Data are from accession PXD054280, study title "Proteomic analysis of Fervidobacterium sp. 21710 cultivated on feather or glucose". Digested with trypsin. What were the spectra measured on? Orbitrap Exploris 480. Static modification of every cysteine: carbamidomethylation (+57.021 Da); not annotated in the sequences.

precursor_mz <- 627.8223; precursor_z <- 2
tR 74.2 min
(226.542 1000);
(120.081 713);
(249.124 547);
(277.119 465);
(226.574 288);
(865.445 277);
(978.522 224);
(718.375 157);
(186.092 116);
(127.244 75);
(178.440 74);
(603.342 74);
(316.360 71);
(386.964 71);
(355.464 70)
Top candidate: FELFDTNLQK - 0.90
Modifications: none | Molecular formula: C58H87N13O18 | Calculated monoisotopic mass: 1253.6292 Da | Observed mass: 1253.630 Da | Cleavage: one end was not made by the enzyme
Fragment assignments:
120.081: imm. F
249.124: a2
277.119: b2
603.342: y5
718.375: y6
865.445: y7
978.522: y8